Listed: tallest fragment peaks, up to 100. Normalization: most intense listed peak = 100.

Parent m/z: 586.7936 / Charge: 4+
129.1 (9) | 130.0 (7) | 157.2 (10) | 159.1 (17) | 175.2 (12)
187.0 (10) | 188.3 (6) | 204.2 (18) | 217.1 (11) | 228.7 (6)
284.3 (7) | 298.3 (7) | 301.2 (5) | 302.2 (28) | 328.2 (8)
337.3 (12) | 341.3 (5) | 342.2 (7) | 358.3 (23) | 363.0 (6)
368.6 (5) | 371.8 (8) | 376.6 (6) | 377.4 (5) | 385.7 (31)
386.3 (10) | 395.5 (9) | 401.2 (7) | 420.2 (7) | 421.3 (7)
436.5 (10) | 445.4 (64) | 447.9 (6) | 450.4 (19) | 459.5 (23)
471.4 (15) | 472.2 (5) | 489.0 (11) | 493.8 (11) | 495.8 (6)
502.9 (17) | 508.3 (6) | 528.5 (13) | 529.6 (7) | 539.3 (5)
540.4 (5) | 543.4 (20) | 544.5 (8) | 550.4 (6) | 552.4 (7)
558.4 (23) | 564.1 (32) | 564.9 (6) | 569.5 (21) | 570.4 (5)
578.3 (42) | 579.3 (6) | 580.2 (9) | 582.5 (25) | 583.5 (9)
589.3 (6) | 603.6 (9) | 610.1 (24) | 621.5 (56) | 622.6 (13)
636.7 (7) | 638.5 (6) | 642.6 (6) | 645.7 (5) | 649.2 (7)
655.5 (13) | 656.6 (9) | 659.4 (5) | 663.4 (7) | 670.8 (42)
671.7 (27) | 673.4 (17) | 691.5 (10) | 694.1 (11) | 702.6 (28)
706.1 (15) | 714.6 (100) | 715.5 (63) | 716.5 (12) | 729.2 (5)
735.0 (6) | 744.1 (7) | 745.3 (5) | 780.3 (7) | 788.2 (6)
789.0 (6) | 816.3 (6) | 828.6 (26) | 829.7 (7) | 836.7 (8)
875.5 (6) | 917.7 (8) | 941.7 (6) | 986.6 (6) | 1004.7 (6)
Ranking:
#1 DKRGESPFSVDANLLHASSEGK - 0.99
PTMs: none; Calculated mass: 2343.1455 Da; Precursor error: -0.1 ppm; Intensity explained: 44%; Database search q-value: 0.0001; Order not fixed by the main ion series: D1-S6, A17-S18, S19-E20, G21-K22
Ions assigned:
204.2  y_2
337.3  b_6^2
358.3  y_7^2
385.7  b_7^2
420.2  y_4
459.5  b_8^2
471.4  y_9^2
502.9  b_9^2
528.5  y_10^2
558.4  a_5 or y_16^3
564.1  y_11^2
578.3  y_6
579.3  y_6 13C
582.5  prec-H2O^4
610.1  b_11^2
621.5  y_12^2
670.8  y_13^2
673.4  b_6
702.6  b_13^2
714.6  y_14^2
828.6  y_8
829.7  y_8 13C
836.7  y_16^2
941.7  y_9
1004.7  b_9

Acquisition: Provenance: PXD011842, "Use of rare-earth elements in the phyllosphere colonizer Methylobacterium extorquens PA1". The sample comes from Methylorubrum extorquens PA1. Conditions of this sample: strain: PA1; material: bacterial cells. The digest was prepared with trypsin. Acquired on Orbitrap Fusion with HCD. MS2 resolution: low (0.5 m/z tolerance).